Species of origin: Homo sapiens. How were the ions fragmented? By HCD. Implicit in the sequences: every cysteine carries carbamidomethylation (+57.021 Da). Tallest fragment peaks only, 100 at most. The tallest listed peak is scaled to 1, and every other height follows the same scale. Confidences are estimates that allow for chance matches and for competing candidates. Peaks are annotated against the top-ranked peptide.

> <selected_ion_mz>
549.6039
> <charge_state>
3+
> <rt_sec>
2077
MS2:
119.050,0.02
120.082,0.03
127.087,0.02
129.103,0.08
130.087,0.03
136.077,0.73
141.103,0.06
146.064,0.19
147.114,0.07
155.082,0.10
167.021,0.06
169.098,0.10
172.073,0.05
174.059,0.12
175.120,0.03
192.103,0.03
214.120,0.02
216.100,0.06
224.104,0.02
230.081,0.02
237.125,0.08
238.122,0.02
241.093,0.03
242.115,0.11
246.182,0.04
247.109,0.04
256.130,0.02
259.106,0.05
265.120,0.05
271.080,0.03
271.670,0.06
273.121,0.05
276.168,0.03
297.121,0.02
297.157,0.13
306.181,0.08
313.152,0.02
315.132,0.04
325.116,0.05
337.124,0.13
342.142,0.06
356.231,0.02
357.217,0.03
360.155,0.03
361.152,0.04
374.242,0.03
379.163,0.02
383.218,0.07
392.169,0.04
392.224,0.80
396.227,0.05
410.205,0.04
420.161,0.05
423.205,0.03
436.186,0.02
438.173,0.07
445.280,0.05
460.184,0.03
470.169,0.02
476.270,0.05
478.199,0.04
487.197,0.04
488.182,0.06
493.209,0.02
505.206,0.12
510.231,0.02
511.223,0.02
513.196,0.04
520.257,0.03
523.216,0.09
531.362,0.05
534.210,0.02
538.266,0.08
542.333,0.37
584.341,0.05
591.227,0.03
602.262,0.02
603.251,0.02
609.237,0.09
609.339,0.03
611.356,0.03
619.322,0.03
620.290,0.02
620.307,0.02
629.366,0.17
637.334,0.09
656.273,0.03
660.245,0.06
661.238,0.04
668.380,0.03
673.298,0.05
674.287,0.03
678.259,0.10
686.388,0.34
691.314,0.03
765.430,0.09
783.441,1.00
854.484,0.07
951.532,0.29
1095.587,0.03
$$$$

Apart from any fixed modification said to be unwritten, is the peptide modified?
Yes. To be listed: acetylation on the N-terminus.

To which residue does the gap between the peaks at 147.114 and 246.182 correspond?
Gap: 99.068 | Match: valine (V) | Residue mass: 99.068

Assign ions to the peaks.
y1 147.11, y2 246.18, y3 374.24, y4 445.28, y5 542.33, y5²⁺ 271.67, y6 629.37, y7 686.39, y8 783.44, y8²⁺ 392.22, y9 854.48, y10 951.53, y10²⁺ 476.27, y12 1095.59, b1 174.06, b2 337.12, b3 438.17, b5 609.24, y1-H2O 129.10, y1-NH3 130.09, y3-H2O 356.23, y3-NH3 357.22, y6-H2O 611.36, y6-H2O²⁺ 306.18, y7-H2O 668.38, y8-H2O 765.43, y8-H2O²⁺ 383.22, b3-H2O 420.16, b4-H2O 534.21, b5-H2O 591.23, b6-H2O 678.26, a1 146.06, int. PG-CO 127.09, int. PA-CO 141.10, int. PG 155.08, int. PA 169.10, int. NG 172.07, int. TN 216.10, int. GSP-H2O 224.10, int. YT-CO 237.13, int. SPA-H2O 238.12, int. NGS-H2O 241.09, int. GSP 242.12, int. YT-H2O 247.11, int. SPA 256.13, int. NGS 259.11, int. YT 265.12, int. TNG 273.12, int. PAQ 297.16, int. GSPA 313.15, int. TNGS 360.16, int. YTN-H2O 361.15, int. YTN 379.16, int. PAQV 396.23, int. PAPGS 410.21, int. YTNG 436.19, int. PGSPAQ 538.27, immonium Y 136.08

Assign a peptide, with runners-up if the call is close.
(+42.01)-MYTNGSPAPGSPAQVK, firm

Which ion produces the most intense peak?
m/z 783.441: y8, the last 8 residues (PGSPAQVK), charge 1+.

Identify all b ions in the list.
b1, b2, b3 and b5.

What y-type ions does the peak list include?
y1, y2, y3, y4, y5, y6, y7, y8, y9, y10 and y12.